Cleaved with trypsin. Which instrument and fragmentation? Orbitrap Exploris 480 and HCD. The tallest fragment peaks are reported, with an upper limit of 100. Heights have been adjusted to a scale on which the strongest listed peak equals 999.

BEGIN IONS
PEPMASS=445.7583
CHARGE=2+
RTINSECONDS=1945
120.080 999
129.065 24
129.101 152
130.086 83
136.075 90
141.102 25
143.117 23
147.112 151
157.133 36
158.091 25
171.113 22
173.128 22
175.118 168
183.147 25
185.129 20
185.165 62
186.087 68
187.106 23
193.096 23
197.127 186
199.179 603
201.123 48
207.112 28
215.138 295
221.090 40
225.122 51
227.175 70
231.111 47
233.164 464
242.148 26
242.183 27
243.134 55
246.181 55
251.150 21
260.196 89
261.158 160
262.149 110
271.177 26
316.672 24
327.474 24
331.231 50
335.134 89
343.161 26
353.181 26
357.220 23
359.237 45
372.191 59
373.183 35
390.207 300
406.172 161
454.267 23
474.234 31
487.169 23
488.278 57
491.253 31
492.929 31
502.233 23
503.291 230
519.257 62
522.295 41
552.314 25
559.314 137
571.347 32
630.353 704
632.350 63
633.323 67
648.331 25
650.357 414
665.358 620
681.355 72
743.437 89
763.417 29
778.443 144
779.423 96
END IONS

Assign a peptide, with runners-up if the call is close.
FLAAEAIR
Estimated probability: 0.99
Alternatives: none close

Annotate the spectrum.
Imm-F	120.080
y1-NH3	158.091
y1	175.118
a2	233.164
b2	261.158
y2-NH3	271.177
internal AAEA	343.161
y3	359.237
y4	488.278
y5	559.314
y6	630.353
y7	743.437

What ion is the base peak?
Ion Imm-F is the peak at m/z 120.080: the immonium ion of phenylalanine.

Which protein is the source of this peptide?
fumarate reductase (NADH) (CELE_F48E8.3, Q09567), residues 274 to 281.

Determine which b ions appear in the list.
b2.